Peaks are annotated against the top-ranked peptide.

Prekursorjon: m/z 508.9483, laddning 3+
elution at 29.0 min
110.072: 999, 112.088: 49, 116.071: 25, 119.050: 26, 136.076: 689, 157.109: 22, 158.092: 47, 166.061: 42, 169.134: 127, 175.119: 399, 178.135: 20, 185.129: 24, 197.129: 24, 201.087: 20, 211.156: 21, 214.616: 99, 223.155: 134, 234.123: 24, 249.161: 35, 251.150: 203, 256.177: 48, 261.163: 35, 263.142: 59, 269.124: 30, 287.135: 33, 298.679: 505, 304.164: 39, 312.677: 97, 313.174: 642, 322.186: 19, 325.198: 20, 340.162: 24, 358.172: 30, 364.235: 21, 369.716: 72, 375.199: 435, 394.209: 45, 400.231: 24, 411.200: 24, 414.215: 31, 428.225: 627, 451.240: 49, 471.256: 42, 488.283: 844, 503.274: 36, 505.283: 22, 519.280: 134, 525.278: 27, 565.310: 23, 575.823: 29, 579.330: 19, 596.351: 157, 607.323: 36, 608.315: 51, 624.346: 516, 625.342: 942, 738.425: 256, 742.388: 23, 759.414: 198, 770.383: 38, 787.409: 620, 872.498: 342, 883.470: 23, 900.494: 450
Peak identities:
110.072  imm(H)
112.088  imm(R-NH3)
136.076  imm(Y)
157.109  y1-H2O
158.092  y1-NH3
169.134  internal-PV-CO
175.119  y1
185.129  internal-LA
197.129  internal-PV
201.087  internal-AE
214.616  b3++
223.155  internal-IH-CO
251.150  internal-IH
256.177  b2
263.142  b4++
287.135  y2-NH3
304.164  y2
312.677  b5++
313.174  y5++
322.186  internal-HLA
358.172  y3-NH3
364.235  internal-IHL
369.716  y6++
375.199  y3
394.209  b6++
400.231  a3
411.200  b3-NH3
414.215  internal-YIH
428.225  b3
471.256  y4-NH3
488.283  y4
503.274  p-NH3+++
519.280  b8++
525.278  b4
575.823  b9++
596.351  a5
607.323  b5-NH3
608.315  y5-NH3
624.346  b5
625.342  y5
738.425  y6
759.414  a6
770.383  b6-NH3
787.409  b6
872.498  a7
883.470  b7-NH3
900.494  b7
Leading candidate: RVD[Carbamidomethyl]PVYIHLAER
P(correct): 85%
Lower-ranked matches: [Carbamidomethyl]-RVDPVYIHLAER (5%)
Chemical formula: C68H109N21O19; Precursor mass error: +1.4 ppm; Explained intensity: 91%; Bonds covered: 10 of 11; From protein: Acetyl-CoA carboxylase 1 (ACACA, Q13085); Protein positions: 2139-2150; Observed mass: 1523.823 Da

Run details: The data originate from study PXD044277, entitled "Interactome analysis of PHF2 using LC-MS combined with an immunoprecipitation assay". Sample source (organism): Homo sapiens. Sample conditions: strain: HepG2; material: cells; genotype: overexpression of Flag/SBP-tagged PHF2; extract: streptavidin affinity pull-down; treatment: bait: Flag/SBP-PHF2. The proteins underwent trypsin digestion. Acquisition: HCD on Q Exactive.